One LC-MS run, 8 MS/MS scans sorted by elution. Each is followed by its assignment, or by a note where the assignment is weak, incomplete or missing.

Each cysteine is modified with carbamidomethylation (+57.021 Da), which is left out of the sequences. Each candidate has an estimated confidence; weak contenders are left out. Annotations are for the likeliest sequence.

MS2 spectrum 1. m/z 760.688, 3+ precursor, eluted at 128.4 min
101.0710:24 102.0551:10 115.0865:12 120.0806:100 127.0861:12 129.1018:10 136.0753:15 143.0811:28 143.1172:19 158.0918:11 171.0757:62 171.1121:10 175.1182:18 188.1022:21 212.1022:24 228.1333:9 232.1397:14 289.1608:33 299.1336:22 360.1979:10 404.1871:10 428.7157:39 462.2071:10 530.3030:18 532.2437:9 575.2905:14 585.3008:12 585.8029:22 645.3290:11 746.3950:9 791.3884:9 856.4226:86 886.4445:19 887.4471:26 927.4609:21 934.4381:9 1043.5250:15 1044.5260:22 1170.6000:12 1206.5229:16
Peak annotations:
101.0710	immonium Q
102.0551	immonium E
120.0806	immonium F
136.0753	immonium Y
143.1172	int. GL-28
158.0918	y1-17
171.1121	int. GL
175.1182	y1
212.1022	int. PN
228.1333	int. NI
289.1608	y2
404.1871	y3
428.7157	y7^2
532.2437	y4
645.3290	y5
791.3884	b8
856.4226	y7
927.4609	y8
1206.5229	b13
Call: YGLDATAVGDEGGFAPNIQDNR
Est. probability: 0.90

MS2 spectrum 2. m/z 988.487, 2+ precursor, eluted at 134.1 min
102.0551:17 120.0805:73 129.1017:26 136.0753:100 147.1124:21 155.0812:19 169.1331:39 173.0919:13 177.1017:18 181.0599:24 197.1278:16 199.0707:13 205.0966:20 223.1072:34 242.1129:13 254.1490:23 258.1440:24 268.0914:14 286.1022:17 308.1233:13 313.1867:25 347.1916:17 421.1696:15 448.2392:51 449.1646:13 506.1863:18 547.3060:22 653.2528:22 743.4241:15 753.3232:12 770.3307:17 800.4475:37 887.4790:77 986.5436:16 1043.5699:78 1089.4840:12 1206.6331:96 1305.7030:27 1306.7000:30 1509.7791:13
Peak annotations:
102.0551	a1
120.0805	immonium F
129.1017	y1-18
136.0753	immonium Y
147.1124	y1
155.0812	int. GP
169.1331	int. PV-28
173.0919	int. TA
177.1017	int. GF-28
197.1278	int. PV
199.0707	b2-18
205.0966	int. GF
242.1129	int. SGP
254.1490	int. GPV
258.1440	y2-18
286.1022	b3-18
308.1233	int. SYG
347.1916	y3
448.2392	y4
449.1646	b4-18
506.1863	b5-18
547.3060	y5
653.2528	b6-18
743.4241	y7
770.3307	b7
800.4475	y8
887.4790	y9
986.5436	y10
1043.5699	y11
1089.4840	b10
1206.6331	y12
1305.7030	y13
1306.7000	y13 M+1
1509.7791	y15
Call: ESSYGFVYGVSGPVVTAEK
Est. probability: 0.99

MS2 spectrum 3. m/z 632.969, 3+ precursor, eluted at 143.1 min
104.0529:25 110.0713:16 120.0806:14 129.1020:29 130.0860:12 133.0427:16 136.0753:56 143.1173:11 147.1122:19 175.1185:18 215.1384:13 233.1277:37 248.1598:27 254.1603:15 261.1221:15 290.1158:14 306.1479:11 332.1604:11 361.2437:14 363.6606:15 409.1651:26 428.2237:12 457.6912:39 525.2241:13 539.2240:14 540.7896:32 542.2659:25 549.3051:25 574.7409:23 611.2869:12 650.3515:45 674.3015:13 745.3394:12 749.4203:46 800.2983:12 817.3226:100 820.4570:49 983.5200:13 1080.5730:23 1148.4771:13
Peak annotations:
104.0529	immonium M
129.1020	y1-18
130.0860	y1-17
133.0427	immonium C(cam)
136.0753	immonium Y
147.1122	y1
215.1384	int. LT
233.1277	int. PY-28
248.1598	y2
254.1603	b2
261.1221	int. PY
290.1158	int. TGM
332.1604	int. PYA
361.2437	y3
409.1651	b7^2
428.2237	b4
457.6912	b8^2
539.2240	b9^2
540.7896	y10^2
542.2659	b5
549.3051	y5
574.7409	b10^2
650.3515	y6
749.4203	y7
800.2983	b7-17
817.3226	b7
820.4570	y8
983.5200	y9
1080.5730	y10
1148.4771	b10
Call: RPSSNCDPYAVTGMLTK
Est. probability: 0.99

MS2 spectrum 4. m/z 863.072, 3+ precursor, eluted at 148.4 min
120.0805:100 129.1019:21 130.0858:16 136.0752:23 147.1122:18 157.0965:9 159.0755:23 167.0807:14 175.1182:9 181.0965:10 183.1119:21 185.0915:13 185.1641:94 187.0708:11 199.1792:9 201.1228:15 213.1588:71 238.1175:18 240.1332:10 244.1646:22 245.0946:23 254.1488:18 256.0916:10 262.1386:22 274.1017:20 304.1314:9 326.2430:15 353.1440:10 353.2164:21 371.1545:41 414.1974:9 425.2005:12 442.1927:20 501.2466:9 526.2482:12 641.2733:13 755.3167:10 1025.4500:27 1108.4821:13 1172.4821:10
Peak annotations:
120.0805	immonium F
129.1019	y1-18
130.0858	y1-17
136.0752	immonium Y
147.1122	y1
157.0965	int. GV
159.0755	int. SA
167.0807	int. PS-18
183.1119	int. IS-18
185.0915	int. PS
185.1641	a2
187.0708	int. AD
201.1228	int. IS
213.1588	b2
245.0946	int. PM[+15.9949]
256.0916	int. SAD-18
262.1386	y2
274.1017	int. SAD
304.1314	int. VM[+15.9949]G
326.2430	b3
371.1545	int. PSAD
425.2005	y3
442.1927	int. PSADA
526.2482	y4
641.2733	y5
755.3167	y6
1025.4500	y9
1108.4821	y10-64
1172.4821	y10
Call: VIISAPSADAPM[+15.9949]FVM[+15.9949]GVNNDTYDK
Est. probability: 0.90

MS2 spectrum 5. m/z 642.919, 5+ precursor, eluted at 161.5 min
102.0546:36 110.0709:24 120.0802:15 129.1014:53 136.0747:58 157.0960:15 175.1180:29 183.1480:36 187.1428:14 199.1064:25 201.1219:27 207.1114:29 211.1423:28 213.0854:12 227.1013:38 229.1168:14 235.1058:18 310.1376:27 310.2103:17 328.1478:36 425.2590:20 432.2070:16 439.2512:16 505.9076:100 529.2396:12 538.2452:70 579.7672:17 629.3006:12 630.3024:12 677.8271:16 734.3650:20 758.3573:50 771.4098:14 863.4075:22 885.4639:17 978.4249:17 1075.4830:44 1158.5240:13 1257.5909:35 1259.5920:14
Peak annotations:
102.0546	immonium E
110.0709	immonium H
136.0747	immonium Y
175.1180	y1
183.1480	int. PI-28
199.1064	int. EP-28
201.1219	int. SI
207.1114	a2
211.1423	int. PI
213.0854	int. PD
227.1013	int. EP
229.1168	int. VE
235.1058	b2
310.1376	int. PET-18
310.2103	int. LVP
328.1478	int. PET
425.2590	y3
432.2070	y7^2
439.2512	int. PIVE
505.9076	y13^3
529.2396	y9-18^2
538.2452	y9^2
579.7672	b10^2
629.3006	b11^2
677.8271	b12^2
734.3650	b13^2
758.3573	y13^2
863.4075	y7
978.4249	y8
1075.4830	y9
1158.5240	b10
1257.5909	b11
Call: YASICQQHGLVPIVEPETLPDGEHDLHR
Est. probability: 0.90

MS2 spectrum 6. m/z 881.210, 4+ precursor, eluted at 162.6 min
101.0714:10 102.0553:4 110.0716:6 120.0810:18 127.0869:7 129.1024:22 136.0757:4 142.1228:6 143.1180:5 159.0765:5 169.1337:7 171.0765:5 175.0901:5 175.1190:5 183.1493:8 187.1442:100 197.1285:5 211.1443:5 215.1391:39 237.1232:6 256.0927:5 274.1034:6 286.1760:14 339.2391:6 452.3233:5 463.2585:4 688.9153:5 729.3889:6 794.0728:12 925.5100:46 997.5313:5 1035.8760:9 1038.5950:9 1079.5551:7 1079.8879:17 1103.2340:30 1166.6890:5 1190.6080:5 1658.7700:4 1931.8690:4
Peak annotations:
102.0553	immonium E
159.0765	int. GT
175.1190	y1
183.1493	int. PI-28
187.1442	a2
197.1285	b2-18
211.1443	int. PI
215.1391	b2
256.0927	int. DGT-18
274.1034	int. DGT
286.1760	b3
339.2391	int. PIK
452.3233	int. PIKI
463.2585	y9^2
688.9153	y13^2
729.3889	y7
925.5100	y9
997.5313	y29^3
1035.8760	y30^3
1038.5950	y10
1079.5551	y31^3
1079.8879	y31^3 M+1
1103.2340	y32^3
1166.6890	y11
Call: TIAMDGTEGLVRGDEVIDTGDPIKIPVGPETLGR
Est. probability: 0.90

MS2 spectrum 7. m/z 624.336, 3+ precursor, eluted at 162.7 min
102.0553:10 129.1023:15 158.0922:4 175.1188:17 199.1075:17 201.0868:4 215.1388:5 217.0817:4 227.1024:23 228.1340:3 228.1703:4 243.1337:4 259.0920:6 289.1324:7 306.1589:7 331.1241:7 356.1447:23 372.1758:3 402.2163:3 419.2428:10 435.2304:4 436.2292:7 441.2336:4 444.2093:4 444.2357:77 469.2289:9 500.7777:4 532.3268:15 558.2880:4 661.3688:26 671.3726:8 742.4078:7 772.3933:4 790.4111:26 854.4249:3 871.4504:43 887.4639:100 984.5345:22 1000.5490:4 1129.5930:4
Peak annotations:
102.0553	immonium E
158.0922	y1-17
175.1188	y1
199.1075	int. PE-28
201.0868	int. AE
215.1388	int. EI-28
217.0817	int. SE
227.1024	int. PE
228.1340	int. NL
228.1703	b2
243.1337	int. EI
259.0920	int. EE
289.1324	y2-17
306.1589	y2
331.1241	int. SEN
356.1447	int. PEE
372.1758	int. EEI
402.2163	y3-17
419.2428	y3
435.2304	y7-18^2
436.2292	b8^2
444.2093	int. SENL
444.2357	y7^2
469.2289	int. EIPE
500.7777	y8^2
532.3268	y4
558.2880	b5
661.3688	y5
671.3726	b6
742.4078	b7
772.3933	y6-18
790.4111	y6
854.4249	b8-17
871.4504	b8
887.4639	y7
984.5345	b9
1000.5490	y8
1129.5930	y9
Call: VKSENLAEIPEEILMR
Est. probability: 0.95

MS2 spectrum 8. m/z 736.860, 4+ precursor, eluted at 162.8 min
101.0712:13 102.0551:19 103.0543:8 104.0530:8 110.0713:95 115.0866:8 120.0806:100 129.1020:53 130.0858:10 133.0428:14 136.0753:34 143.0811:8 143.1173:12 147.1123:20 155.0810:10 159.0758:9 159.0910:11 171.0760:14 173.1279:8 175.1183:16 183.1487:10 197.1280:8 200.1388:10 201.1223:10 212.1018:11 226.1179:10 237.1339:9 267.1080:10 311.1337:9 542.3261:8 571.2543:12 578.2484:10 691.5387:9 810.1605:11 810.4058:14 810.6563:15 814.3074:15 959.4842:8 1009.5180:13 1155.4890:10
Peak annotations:
102.0551	immonium E
110.0713	immonium H
120.0806	immonium F
129.1020	y1-18
130.0858	y1-17
133.0428	immonium C(cam)
136.0753	immonium Y
147.1123	y1
173.1279	int. TV-28
201.1223	int. TV
237.1339	int. VH
267.1080	b2
571.2543	y4
578.2484	y10^2
814.3074	b7
1009.5180	y18^2
1155.4890	y10
Call: HENDFGNITLTVVHVLPEDSGVYTCK
Est. probability: 0.60

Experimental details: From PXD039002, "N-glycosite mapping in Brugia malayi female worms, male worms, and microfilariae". Source species: Brugia malayi. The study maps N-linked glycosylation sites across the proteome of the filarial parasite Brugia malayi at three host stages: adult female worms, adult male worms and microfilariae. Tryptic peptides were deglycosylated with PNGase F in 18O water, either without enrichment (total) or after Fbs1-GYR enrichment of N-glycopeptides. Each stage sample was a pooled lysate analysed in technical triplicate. Experimental condition: material: whole worms; time: adult male; treatment: PNGase F deglycosylation in 18O water; extract: total tryptic peptides (no enrichment). Peptides were produced with trypsin as the protease. Instrument = Q Exactive.